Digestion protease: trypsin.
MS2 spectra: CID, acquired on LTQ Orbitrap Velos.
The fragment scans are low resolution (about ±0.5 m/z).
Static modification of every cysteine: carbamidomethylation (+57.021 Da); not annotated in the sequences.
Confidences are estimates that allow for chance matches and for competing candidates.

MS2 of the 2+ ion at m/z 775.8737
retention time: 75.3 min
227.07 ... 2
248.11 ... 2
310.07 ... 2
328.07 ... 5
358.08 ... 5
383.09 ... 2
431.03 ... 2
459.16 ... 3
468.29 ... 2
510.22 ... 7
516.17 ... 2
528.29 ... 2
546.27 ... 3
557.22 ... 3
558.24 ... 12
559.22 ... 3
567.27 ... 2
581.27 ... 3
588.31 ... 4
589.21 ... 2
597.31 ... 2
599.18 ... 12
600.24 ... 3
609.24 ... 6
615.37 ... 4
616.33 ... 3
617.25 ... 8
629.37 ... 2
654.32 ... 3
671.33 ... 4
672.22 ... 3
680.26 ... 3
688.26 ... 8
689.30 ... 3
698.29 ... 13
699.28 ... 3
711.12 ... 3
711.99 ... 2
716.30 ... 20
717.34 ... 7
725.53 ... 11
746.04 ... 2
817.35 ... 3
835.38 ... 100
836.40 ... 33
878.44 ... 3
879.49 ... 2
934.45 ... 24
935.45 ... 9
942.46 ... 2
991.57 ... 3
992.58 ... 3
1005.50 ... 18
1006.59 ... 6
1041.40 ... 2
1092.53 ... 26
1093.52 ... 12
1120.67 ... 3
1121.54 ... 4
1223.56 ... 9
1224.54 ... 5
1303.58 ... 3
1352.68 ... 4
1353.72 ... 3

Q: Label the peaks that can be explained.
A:
y2+ +TK	248.11
y4+ +FD	510.22
y5+ +V	609.24
y7+ +PE	835.38
y8+ +V	934.45
y9+ +A	1005.50
y10+ +S	1092.53
y11+ +M	1223.56
y12+ +E	1352.68
y13++ +P	725.53
b3+ +TPE	328.07
b4+ +M	459.16
b5+ +S	546.27
b6+ +A	617.25
b7+ +V	716.30
b9+ +PE	942.46
b10+ +V	1041.40
b12+ +FD	1303.58
y7-H2O+	817.35
b3-H2O+	310.07
b5-H2O+	528.29
b6-H2O+	599.18
b7-H2O+	698.29
a7+	688.26
b7+ 13C	717.34
y7+ 13C	836.40
y8+ 13C	935.45
y9+ 13C	1006.59
y10+ 13C	1093.52
y11+ 13C	1224.54
y12+ 13C	1353.72

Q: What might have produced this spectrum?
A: {"TPEMSAVPEVFDTK": "99%"}